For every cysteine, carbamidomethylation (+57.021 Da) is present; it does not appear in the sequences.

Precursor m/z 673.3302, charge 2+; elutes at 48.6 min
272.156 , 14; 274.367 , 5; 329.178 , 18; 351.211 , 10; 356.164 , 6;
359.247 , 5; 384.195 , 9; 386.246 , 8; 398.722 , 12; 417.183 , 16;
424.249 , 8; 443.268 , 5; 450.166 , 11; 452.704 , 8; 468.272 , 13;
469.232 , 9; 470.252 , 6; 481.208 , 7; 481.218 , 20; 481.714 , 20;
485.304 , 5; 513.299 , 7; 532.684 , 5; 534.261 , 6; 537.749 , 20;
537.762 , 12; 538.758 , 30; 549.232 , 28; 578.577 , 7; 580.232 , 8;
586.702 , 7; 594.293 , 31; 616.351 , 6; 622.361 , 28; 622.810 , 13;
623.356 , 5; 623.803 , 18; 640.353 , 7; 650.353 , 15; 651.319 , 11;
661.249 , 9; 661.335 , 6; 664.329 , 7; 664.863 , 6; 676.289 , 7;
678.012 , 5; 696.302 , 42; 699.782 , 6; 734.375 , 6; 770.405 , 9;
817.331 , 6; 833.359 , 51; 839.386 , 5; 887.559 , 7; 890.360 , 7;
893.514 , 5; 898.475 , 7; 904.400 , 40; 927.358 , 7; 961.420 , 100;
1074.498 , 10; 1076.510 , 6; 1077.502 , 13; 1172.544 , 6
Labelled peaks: 272.156 (b3), 384.195 (HFV internal), 417.183 (y6++), 424.249 (b5-H2O), 450.166 (y3), 452.704 (y7++), 481.218 (y8++), 485.304 (a6), 513.299 (b6), 537.762 (y9++), 549.232 (y4), 594.293 (y10++), 622.361 (a7), 622.810 (y11++), 650.353 (b7), 664.329 (precursor-H2O++), 696.302 (y5), 833.359 (y6), 904.400 (y7), 961.420 (y8), 1074.498 (y9)
Suggested sequence: TGLLGAHFVCDR (0.99)
Mods: only the fixed ones | Chemical formula: C58H92N18O17S | Share of listed intensity explained: 55% | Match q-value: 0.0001 | Precursor neutral mass: 1344.646 Da | Termini: one end was not made by the enzyme

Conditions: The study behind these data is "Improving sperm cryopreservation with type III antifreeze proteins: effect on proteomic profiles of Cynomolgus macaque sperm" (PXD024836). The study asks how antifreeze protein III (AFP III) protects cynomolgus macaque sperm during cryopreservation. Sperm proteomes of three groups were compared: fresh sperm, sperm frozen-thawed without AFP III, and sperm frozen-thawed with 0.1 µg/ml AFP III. Enzyme: trypsin. Acquired on timsTOF Pro.